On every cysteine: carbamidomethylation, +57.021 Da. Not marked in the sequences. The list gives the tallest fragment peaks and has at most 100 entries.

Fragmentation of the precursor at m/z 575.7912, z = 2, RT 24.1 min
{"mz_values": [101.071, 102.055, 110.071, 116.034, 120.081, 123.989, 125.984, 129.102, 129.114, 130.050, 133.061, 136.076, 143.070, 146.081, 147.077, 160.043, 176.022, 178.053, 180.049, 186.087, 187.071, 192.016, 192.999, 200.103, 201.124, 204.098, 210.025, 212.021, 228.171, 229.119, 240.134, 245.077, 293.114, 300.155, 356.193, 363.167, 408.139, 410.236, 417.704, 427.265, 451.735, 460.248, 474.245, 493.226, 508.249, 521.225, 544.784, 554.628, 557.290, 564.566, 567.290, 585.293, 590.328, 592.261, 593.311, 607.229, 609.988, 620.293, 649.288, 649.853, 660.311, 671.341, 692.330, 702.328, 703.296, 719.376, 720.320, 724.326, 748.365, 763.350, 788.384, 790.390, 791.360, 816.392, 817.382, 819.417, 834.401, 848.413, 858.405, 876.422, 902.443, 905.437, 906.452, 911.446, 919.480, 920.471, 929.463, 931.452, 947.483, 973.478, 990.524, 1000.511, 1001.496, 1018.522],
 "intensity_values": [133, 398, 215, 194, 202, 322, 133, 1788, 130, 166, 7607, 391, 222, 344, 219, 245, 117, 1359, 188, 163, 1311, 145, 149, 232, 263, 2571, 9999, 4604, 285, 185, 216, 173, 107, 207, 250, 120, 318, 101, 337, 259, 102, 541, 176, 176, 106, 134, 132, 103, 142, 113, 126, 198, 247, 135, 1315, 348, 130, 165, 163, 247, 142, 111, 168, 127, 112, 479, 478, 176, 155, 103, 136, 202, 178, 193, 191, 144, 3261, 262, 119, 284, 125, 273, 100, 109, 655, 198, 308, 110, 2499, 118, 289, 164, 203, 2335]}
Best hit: VKAQYEDIAN, probability 99%
Modified residues: none
Precursor mass error: +1.1 ppm
Intensity explained: 46%
Backbone bonds with an ion: 7 of 9
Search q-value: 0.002
Stretches of unproven order: V1-K2, A3-Q4
Peak annotations: 101.071 (imm. Q), 102.055 (imm. E), 116.034 (y1-17), 133.061 (y1), 136.076 (imm. Y), 186.087 (y2-18), 187.071 (y2-17), 200.103 (internal AQ), 201.124 (internal DI-28), 204.098 (y2), 228.171 (b2), 229.119 (internal DI), 245.077 (internal ED), 293.114 (internal YE), 300.155 (y3-17), 363.167 (internal AQY), 408.139 (internal YED), 410.236 (b4-17), 417.704 (b7^2+), 427.265 (b4), 474.245 (b8^2+), 521.225 (internal YEDI), 590.328 (b5), 719.376 (b6), 816.392 (b7-18), 834.401 (b7), 947.483 (b8), 990.524 (a9), 1000.511 (b9-18), 1001.496 (b9-17), 1018.522 (b9)

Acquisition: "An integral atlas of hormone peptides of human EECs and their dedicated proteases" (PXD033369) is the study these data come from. Sample: Homo sapiens. Lysates: urea lysis, methanol/chloroform peptide extraction; supernatants acidified. Reduction/alkylation, Oasis HLB SPE. Nano-LC C18 (Poroshell 50 cm), 95 min gradient, Orbitrap Exploris 480 DDA, stepped HCD. Conditions of this sample: genotype: wild type. Which protease was used? None; the peptides were measured undigested. Spectrometer: Orbitrap Exploris 480.